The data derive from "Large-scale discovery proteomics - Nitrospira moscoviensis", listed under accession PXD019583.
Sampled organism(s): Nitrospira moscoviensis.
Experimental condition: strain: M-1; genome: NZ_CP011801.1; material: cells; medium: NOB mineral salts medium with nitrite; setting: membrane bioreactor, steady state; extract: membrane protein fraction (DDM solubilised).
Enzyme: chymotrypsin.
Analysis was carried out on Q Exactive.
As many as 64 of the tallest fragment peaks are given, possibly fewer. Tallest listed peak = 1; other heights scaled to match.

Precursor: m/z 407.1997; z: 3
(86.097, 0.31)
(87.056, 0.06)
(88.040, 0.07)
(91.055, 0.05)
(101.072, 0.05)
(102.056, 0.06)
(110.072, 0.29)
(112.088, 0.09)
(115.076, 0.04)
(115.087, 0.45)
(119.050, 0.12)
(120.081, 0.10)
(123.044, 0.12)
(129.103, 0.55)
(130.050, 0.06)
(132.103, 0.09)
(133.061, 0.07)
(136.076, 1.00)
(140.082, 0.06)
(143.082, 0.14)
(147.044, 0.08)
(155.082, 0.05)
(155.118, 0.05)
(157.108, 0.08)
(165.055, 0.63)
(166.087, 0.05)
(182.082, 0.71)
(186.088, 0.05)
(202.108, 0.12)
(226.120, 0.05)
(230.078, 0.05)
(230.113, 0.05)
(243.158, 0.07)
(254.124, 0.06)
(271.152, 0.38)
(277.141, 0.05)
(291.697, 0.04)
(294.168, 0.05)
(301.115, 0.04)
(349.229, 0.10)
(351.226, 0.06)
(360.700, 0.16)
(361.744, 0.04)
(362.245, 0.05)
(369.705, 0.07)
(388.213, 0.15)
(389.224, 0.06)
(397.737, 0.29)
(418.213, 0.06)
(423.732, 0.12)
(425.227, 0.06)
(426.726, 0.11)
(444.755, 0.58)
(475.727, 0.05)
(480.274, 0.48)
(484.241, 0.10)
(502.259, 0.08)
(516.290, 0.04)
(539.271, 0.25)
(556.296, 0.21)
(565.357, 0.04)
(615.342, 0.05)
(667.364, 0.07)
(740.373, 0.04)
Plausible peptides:
1) RNPGNKANDAY - 99%
Chemical formula: C50H78N18O18
Explained intensity: 35%
Backbone bonds with an ion: 8 of 10
Species: Nitrospira moscoviensis
Measured neutral mass: 1218.577 Da
Specificity: one end was not made by the enzyme
Residues whose order the peaks leave open: R1-N2, P3-G4
Labelled peaks: 87.056 is Imm-N | 88.040 is Imm-D | 112.088 is Imm-R-NH3 | 136.076 is Imm-Y | 182.082 is y1+ | 243.158 is a2+ | 254.124 is b2-NH3+ | 271.152 is b2+ | 301.115 is internal AND | 360.700 is b7-H2O++ | 369.705 is b7++ | 418.213 is b8-NH3++ | 425.227 is b4+ | 426.726 is b8++ | 475.727 is b9-NH3++ | 484.241 is b9++ | 539.271 is b5+ | 667.364 is b6+